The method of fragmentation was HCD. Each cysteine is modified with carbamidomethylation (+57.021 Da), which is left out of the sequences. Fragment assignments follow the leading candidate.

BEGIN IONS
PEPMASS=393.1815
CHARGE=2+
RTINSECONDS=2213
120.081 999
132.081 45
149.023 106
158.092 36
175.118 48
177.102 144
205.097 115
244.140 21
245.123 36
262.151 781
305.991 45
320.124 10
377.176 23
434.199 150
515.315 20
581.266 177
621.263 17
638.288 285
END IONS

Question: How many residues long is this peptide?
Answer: Its length is 7 residues.

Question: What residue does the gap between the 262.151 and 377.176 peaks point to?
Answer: The difference is 115.025, which corresponds to aspartate (D), residue mass 115.027.

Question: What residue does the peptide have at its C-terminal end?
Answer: It is arginine (R).

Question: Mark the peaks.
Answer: 120.081: immonium F, 158.092: y1-NH3, 175.118: y1, 177.102: a2, 205.097: b2, 244.140: y2-H2O, 245.123: y2-NH3, 262.151: y2, 320.124: int(FGD), 377.176: y3, 434.199: y4, 581.266: y5, 621.263: y6-NH3, 638.288: y6

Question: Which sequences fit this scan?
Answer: FGFGDSR, probability 99%

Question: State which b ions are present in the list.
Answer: b2.

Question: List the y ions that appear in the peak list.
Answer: y1, y2, y3, y4, y5 and y6.